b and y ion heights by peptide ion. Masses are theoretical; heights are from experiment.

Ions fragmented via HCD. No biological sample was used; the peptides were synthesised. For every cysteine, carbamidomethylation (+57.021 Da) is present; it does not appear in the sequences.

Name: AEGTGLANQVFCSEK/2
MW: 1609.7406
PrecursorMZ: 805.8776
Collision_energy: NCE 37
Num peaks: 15
147.113 18 y1
201.087 47 b2
258.108 20 b3
276.155 11 y2
363.187 41 y3
523.218 77 y4
670.286 100 y5
769.355 40 y6
770.359 11 y14++
897.413 13 y7
1011.456 49 y8
1082.494 49 y9
1195.578 11 y10
1252.599 19 y11
1410.668 4 y13

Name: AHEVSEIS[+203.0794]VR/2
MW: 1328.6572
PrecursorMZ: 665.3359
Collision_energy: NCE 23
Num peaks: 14
175.119 1 y1
209.103 50 b2
338.146 30 b3
437.214 21 b4
524.246 4 b5
564.299 100 y3
629.817 15 y9++
653.289 5 b6
677.383 7 y4
766.373 4 b7
806.425 7 y5
893.457 30 y6
992.526 24 y7
1121.568 48 y8

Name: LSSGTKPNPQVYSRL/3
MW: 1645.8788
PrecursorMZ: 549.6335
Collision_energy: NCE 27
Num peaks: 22
132.102 1 y1
201.123 33 b2
375.235 5 y3
431.743 23 y7++
441.738 1 b9++
446.225 2 b5
505.767 3 b10++
537.291 4 y9++
538.298 30 y4
555.301 1 b11++
601.338 5 y10++
637.367 25 y5
651.862 4 y11++
680.373 14 y12++
723.889 100 y13++
758.399 8 b14++
765.425 4 y6
767.405 71 y14++
785.415 6 b8
862.478 6 y7
1010.527 1 b10
1073.574 18 y9

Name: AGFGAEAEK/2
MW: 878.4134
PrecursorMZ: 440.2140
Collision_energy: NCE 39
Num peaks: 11
129.066 44 b2
147.113 36 y1
276.155 25 y2
333.156 4 b4
347.193 45 y3
476.235 19 y4
533.235 2 b6
547.272 20 y5
604.294 100 y6
751.362 8 y7
808.384 10 y8

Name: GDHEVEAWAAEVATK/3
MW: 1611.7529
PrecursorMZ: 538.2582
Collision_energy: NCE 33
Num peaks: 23
147.113 25 y1
248.160 30 y2
309.676 3 y6++
310.115 15 b3
319.198 37 y3
345.195 3 y7++
369.656 2 b7++
418.266 37 y4
438.235 3 y8++
439.157 42 b4
462.696 9 b8++
498.215 8 b9++
538.226 25 b5
547.309 41 y5
598.254 1 b11++
618.346 100 y6
667.268 37 b6
689.383 94 y7
738.305 87 b7
875.462 10 y8
924.385 15 b8
946.499 3 y9
995.422 6 b9

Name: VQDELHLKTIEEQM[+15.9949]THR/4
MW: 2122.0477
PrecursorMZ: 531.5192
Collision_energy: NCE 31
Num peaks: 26
175.119 18 y1
228.134 24 b2
280.634 2 y4++
312.178 8 y2
344.663 2 y5++
413.226 18 y3
467.910 2 y11+++
473.706 6 y7++
513.596 14 y12+++
530.248 2 y8++
551.291 13 y13+++
560.261 13 y4
580.772 7 y9++
594.305 8 y14+++
632.648 100 y15+++
644.819 16 y10++
675.334 43 y16+++
688.320 18 y5
701.361 27 y11++
718.375 4 b12++
769.891 23 y12++
817.362 13 y6
826.433 8 y13++
946.405 12 y7
948.468 2 y15++
1059.489 2 y8

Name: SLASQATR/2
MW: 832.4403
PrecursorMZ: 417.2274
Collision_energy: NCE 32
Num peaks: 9
175.119 7 y1
201.123 26 b2
272.160 3 b3
276.167 3 y2
347.204 8 y3
475.262 8 y4
562.294 36 y5
633.331 100 y6
746.416 1 y7

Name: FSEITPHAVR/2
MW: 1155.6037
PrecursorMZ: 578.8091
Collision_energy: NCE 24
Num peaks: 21
175.119 8 y1
235.108 22 b2
274.187 5 y2
290.172 6 y5++
340.696 6 y6++
345.224 8 y3
364.150 42 b3
397.238 10 y7++
461.759 39 y8++
477.234 19 b4
482.283 5 y4
505.275 42 y9++
578.282 22 b5
675.335 1 b6
680.384 100 y6
793.468 43 y7
812.394 3 b7
883.431 3 b8
922.510 31 y8
982.499 5 b9
1009.543 13 y9

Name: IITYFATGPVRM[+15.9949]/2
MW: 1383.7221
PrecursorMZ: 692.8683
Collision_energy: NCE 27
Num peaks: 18
166.053 4 y1
227.175 74 b2
322.154 11 y2
328.223 56 b3
447.729 6 y8++
491.286 10 b4
518.276 32 y4
575.297 73 y5
579.784 11 y10++
638.355 11 b5
676.345 79 y6
709.392 4 b6
747.382 100 y7
810.440 5 b7
894.450 88 y8
1057.514 42 y9
1158.561 94 y10
1219.683 5 b11

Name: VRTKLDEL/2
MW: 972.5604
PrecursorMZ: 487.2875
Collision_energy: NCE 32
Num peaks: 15
132.102 39 y1
256.177 14 b2
261.145 9 y2
299.705 6 b5++
357.224 81 b3
376.171 5 y3
421.740 60 b7++
437.753 4 y7++
485.319 35 b4
598.404 55 b5
617.350 3 y5
713.430 100 b6
718.398 8 y6
842.473 35 b7
874.499 3 y7